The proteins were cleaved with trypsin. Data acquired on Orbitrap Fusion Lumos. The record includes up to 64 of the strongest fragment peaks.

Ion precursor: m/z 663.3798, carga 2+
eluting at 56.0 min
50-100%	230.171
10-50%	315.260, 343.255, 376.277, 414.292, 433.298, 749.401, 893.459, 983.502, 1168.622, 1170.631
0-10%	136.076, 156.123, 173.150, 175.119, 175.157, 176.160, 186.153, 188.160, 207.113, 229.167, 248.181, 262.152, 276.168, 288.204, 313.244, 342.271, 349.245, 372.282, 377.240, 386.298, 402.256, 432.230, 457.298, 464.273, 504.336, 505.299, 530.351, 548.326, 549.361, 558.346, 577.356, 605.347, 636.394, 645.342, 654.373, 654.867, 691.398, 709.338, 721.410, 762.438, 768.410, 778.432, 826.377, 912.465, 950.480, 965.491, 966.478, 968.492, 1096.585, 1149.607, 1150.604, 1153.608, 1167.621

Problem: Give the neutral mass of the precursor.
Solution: M = (m/z − 1.00728) × 2 = 1324.745 Da.

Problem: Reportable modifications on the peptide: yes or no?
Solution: Yes. Modification entry: a TMT 6/10/11-plex tag on the N-terminus and a TMT 6/10/11-plex tag on K8.

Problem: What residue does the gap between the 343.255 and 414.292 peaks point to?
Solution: Observed difference: 71.037. Matching residue: alanine (A). Residue mass: 71.037.

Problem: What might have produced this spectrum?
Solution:
  (tmt)-IAYSNDGK(tmt) (high)

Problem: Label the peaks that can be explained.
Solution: y1 +K(tmt) 376.277 | y2 +G 433.298 | y3 +D 548.326 | y5 +SN 749.401 | y6 +Y 912.465 | y7 +A 983.502 | b1 +(tmt)-I 343.255 | b2 +A 414.292 | b3 +Y 577.356 | b5 +SN 778.432 | b6 +D 893.459 | b7 +G 950.480 | y4-NH3 645.342 | y7-H2O 965.491 | y7-NH3 966.478 | a1 315.260 | a2 386.298 | a3 549.361 | parent-H2O++ 654.373 | parent-NH3++ 654.867 | immonium Y 136.076 | tag ion 230.171

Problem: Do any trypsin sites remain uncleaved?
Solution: There are none.